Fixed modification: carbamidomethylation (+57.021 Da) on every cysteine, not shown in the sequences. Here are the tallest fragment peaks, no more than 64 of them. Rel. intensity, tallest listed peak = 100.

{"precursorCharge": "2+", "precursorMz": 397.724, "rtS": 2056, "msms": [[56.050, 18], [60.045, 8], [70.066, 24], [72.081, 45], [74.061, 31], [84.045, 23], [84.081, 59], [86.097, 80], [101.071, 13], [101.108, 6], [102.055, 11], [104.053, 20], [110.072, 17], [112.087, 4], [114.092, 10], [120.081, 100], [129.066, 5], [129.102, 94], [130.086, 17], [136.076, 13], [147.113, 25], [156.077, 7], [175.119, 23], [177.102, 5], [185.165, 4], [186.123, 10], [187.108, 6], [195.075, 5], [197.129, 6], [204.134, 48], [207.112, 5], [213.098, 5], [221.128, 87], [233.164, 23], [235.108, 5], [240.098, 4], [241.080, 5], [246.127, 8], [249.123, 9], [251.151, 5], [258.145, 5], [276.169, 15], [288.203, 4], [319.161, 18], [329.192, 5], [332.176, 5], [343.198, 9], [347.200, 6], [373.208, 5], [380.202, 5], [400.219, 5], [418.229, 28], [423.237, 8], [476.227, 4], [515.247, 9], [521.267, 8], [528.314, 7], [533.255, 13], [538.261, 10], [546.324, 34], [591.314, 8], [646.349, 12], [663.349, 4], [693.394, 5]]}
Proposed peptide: TFKVDGK
Reliability: 99%
Alternative assignments: none in contention
Formula: C36H59N9O11
Share of listed intensity explained: 60%
Bond coverage: 6 of 6
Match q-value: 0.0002
Protein: LIM and calponin homology domains-containing protein 1 (Limch1, Q3UH68)
Species: Mus musculus
Precursor neutral mass: 793.433 Da
Order not fixed by the main ion series: none
Fragment assignments: 72.081 imm. V, 74.061 a1+, 84.081 imm. K-NH3, 101.108 imm. K, 120.081 imm. F, 129.102 y1-H2O+, 130.086 y1-NH3+, 147.113 y1+, 186.123 y2-H2O+, 187.108 y2-NH3+, 204.134 y2+, 221.128 a2+, 249.123 b2+, 276.169 internal FK, 319.161 y3+, 343.198 internal KVD, 347.200 y6++, 400.219 y4-H2O+, 418.229 y4+, 528.314 y5-H2O+, 546.324 y5+, 591.314 b5+, 693.394 y6+

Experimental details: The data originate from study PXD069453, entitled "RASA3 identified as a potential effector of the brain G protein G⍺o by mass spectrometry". The sample originates from Mus musculus. Recorded for this sample: material: whole brain lysate immunoprecipitate; treatment: anti-Gαo IP, GDP; dose: 100 µM nucleotide; extract: gel plug in-gel tryptic digest. Protein digestion was performed with trypsin. Instrument: Q Exactive Plus, HCD.